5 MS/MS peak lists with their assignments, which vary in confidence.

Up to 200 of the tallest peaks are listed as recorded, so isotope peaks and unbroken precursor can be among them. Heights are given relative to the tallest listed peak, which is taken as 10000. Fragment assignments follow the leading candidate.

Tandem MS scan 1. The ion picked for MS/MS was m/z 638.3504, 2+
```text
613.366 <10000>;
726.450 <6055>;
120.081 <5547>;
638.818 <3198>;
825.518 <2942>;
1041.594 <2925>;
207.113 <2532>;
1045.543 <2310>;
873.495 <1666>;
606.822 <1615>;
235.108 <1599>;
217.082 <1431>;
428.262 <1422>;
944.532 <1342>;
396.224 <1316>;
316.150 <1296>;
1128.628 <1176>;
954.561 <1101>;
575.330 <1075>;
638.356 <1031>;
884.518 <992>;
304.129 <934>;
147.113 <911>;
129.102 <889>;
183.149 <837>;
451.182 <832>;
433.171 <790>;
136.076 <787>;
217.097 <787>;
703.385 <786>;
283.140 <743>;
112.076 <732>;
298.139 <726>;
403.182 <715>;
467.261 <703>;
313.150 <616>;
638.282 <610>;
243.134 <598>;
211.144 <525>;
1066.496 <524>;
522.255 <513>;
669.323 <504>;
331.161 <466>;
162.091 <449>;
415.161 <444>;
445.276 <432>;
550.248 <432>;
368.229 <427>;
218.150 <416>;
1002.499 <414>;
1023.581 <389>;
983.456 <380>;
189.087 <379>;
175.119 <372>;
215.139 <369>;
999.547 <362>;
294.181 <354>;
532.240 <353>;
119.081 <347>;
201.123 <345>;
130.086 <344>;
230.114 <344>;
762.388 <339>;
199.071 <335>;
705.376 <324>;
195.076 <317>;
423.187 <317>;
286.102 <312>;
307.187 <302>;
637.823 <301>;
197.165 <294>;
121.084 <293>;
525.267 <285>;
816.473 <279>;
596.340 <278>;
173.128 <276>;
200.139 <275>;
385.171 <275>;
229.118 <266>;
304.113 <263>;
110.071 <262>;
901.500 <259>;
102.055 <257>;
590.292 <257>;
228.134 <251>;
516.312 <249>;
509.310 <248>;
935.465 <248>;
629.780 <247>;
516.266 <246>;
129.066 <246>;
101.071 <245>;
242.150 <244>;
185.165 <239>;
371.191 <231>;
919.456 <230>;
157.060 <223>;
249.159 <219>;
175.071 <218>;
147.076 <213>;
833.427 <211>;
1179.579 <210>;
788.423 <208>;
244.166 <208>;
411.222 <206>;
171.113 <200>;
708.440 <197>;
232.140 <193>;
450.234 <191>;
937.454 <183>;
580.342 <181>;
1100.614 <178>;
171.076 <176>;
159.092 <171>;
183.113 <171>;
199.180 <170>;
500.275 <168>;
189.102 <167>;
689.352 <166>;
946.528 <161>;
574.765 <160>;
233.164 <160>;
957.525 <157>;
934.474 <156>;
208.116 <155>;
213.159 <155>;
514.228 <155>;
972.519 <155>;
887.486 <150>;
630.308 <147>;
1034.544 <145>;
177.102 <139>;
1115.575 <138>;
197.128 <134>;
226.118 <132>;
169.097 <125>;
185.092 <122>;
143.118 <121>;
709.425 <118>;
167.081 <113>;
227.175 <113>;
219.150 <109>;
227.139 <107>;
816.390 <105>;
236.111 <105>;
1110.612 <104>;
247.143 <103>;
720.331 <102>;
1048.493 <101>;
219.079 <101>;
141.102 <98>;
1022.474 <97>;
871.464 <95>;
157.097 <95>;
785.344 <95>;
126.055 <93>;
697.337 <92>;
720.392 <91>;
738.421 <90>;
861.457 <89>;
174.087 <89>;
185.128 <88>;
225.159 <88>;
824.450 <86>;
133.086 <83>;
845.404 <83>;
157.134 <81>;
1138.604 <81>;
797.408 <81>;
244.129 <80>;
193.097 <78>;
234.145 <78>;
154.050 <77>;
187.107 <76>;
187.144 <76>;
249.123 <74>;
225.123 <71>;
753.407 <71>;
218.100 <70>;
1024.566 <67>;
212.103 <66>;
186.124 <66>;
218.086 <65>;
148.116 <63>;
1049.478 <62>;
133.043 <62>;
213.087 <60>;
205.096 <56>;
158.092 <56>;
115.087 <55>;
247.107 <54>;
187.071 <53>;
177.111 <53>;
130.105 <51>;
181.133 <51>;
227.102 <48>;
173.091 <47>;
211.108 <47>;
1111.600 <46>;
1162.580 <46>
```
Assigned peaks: none made
Leading candidate: no peptide assigned

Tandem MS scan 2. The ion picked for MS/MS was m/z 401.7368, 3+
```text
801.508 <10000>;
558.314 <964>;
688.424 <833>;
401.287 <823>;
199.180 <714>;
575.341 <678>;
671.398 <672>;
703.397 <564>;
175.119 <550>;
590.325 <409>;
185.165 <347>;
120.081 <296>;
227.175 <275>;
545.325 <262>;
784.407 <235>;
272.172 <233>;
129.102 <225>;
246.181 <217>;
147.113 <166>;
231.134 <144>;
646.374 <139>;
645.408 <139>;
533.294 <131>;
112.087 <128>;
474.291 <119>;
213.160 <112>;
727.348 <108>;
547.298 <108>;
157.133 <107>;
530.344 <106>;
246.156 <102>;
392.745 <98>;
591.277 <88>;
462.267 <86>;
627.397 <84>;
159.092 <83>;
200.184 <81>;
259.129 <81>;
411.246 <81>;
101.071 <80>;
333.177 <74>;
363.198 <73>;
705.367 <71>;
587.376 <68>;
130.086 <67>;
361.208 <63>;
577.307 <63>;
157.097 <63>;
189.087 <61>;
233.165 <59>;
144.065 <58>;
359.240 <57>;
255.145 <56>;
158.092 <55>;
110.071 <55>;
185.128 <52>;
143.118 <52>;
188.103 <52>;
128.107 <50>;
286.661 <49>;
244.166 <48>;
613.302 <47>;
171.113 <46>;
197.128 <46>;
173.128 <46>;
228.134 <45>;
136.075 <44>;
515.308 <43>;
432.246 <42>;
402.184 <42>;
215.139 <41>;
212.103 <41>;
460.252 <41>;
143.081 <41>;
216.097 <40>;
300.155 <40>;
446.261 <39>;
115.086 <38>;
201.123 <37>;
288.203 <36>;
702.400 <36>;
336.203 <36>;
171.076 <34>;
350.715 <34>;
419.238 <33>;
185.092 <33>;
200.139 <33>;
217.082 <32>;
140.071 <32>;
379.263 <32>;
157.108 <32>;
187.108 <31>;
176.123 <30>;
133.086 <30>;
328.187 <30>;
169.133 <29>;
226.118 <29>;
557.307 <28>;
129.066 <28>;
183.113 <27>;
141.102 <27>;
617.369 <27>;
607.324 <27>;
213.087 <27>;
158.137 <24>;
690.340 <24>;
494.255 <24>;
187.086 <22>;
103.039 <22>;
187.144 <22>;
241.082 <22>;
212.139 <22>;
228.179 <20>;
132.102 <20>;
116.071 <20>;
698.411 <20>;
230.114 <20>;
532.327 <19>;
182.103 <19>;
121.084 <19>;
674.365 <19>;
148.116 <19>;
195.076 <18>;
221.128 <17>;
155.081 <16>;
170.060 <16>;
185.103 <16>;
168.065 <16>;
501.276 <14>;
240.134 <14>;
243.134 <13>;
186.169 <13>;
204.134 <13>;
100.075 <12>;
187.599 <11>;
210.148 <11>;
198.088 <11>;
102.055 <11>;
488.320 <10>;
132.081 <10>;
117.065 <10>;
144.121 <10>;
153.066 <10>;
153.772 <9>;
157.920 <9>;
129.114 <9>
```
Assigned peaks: none made
Leading candidate: unknown

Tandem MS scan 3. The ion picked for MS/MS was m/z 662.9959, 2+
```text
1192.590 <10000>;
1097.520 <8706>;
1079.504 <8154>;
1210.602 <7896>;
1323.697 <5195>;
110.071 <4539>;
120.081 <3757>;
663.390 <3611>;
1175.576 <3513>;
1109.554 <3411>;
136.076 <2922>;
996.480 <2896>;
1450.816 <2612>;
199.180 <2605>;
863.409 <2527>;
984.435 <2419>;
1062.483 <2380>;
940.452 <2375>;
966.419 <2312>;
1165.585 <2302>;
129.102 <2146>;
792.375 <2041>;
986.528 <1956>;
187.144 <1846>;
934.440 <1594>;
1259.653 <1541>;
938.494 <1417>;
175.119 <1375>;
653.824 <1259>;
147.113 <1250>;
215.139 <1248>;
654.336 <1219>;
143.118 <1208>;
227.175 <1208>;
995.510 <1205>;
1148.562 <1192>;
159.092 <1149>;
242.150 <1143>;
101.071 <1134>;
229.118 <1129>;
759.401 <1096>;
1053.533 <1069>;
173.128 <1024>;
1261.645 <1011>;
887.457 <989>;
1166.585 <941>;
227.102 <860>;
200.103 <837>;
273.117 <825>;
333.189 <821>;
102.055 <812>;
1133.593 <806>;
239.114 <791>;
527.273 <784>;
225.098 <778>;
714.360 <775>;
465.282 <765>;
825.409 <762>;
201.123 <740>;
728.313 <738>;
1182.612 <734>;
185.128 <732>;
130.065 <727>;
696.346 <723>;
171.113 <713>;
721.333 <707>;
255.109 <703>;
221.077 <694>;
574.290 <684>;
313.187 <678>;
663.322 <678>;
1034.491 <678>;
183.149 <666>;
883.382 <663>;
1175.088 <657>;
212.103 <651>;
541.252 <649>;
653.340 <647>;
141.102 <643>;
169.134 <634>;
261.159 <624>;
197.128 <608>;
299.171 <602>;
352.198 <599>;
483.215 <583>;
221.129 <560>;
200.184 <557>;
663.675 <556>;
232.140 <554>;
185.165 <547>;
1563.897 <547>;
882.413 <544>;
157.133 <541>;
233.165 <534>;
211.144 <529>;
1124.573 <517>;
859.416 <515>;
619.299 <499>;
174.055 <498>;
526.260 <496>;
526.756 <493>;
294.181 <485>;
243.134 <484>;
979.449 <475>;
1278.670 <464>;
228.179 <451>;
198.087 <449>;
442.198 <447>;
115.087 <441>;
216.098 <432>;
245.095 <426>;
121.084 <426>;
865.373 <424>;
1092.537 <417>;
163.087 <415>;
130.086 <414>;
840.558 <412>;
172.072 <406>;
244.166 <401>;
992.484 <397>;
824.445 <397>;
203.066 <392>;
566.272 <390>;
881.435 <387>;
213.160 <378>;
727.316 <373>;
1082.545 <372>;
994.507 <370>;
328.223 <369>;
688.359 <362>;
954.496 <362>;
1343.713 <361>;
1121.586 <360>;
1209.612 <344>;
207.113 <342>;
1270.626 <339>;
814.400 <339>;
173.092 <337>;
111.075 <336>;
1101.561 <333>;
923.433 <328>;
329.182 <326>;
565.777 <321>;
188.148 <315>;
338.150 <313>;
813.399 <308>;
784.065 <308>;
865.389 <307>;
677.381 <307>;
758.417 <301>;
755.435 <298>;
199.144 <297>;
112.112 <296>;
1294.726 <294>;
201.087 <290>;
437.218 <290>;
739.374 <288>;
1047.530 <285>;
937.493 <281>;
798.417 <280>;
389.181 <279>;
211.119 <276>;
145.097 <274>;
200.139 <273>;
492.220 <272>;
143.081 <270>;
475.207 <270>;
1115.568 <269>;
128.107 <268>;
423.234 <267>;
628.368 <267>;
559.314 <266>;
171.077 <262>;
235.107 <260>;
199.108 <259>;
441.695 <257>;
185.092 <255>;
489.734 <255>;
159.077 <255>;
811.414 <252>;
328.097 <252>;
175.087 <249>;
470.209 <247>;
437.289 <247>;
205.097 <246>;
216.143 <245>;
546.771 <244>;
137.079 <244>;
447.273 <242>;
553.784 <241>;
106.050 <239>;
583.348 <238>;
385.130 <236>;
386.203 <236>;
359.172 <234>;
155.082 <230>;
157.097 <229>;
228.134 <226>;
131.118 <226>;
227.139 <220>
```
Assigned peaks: none made
Leading candidate: unknown

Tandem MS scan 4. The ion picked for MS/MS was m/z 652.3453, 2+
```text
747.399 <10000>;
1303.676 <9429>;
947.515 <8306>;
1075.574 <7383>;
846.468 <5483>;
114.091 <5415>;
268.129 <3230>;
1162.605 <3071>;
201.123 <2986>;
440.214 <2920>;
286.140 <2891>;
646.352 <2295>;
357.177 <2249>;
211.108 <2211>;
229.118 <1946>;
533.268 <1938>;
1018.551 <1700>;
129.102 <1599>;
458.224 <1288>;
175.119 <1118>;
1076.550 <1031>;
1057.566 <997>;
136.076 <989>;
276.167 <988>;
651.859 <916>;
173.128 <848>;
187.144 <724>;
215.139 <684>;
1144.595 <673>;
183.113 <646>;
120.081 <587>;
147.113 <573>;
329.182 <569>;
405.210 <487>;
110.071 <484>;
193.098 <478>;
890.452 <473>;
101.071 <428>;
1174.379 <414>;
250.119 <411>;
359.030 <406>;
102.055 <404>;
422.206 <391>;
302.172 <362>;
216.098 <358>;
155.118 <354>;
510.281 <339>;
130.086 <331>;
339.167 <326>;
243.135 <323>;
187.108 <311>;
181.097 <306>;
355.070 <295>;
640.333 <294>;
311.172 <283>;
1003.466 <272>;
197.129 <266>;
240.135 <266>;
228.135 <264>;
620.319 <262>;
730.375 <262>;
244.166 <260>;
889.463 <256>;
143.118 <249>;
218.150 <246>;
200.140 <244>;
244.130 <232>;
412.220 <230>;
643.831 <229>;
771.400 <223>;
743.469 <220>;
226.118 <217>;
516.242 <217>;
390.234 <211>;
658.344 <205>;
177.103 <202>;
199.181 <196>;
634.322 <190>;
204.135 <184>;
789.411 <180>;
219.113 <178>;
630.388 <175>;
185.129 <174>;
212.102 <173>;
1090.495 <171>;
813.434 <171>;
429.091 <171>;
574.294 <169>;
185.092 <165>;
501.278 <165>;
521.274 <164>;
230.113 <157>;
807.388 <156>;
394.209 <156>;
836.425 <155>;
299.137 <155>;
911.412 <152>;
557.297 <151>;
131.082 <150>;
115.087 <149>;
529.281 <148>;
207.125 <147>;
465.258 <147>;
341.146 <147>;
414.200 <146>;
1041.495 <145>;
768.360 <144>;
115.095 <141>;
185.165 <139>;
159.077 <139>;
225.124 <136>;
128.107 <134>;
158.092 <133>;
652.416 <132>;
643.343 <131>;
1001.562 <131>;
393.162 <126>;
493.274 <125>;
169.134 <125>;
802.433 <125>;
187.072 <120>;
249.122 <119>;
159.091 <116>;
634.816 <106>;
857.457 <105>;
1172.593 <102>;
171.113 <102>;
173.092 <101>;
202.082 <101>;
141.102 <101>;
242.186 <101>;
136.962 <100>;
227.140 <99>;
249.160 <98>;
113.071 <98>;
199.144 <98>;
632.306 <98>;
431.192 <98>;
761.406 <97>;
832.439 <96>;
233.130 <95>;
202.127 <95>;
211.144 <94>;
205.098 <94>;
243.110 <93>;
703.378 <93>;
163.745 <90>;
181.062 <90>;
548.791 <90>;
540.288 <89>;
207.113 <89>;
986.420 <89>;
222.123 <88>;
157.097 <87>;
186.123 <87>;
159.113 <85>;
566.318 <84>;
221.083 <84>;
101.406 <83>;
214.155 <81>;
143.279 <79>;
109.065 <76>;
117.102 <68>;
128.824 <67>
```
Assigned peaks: none made
Leading candidate: no confident match

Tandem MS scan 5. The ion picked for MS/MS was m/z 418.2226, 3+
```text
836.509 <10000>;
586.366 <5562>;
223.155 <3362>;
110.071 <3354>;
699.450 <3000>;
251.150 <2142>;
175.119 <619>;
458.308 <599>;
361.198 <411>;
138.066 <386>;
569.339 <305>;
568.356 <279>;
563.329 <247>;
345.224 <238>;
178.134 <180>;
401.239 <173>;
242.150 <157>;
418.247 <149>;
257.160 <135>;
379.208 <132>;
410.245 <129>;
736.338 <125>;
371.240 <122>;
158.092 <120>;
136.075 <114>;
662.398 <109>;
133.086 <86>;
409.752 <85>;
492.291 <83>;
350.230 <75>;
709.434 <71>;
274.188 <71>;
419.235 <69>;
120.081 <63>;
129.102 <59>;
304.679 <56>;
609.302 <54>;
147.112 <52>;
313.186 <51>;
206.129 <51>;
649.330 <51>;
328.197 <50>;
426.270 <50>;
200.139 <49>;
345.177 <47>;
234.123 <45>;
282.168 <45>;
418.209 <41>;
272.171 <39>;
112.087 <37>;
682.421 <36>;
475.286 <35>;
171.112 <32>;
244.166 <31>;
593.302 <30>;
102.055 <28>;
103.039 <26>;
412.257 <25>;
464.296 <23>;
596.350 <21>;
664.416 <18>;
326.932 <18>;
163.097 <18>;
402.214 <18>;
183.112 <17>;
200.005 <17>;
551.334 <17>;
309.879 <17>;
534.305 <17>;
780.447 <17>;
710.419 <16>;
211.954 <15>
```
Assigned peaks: [(112.087, "R-NH3 immonium"), (136.075, "Y immonium"), (158.092, "y(1)-NH3"), (175.119, "y(1)"), (257.160, "y(2)-NH3"), (274.188, "y(2)"), (282.168, "b(5)++"), (402.214, "y(7)++"), (563.329, "b(5)"), (662.398, "b(6)")]
Leading candidate: TKYGLVSDDVR
Conf.: 0.70
Other candidates: something else, probability 0.30

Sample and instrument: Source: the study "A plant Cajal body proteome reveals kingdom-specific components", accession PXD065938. In terms of species, the sample is from Nicotiana benthamiana. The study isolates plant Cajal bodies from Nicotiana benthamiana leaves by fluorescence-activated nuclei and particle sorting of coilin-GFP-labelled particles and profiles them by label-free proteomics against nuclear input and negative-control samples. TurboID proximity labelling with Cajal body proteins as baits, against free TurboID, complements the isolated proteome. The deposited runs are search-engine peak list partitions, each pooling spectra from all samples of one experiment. Enzyme used for proteolysis: trypsin. Processing: isotope clusters collapsed and converted to charge 1; other peaks left as measured.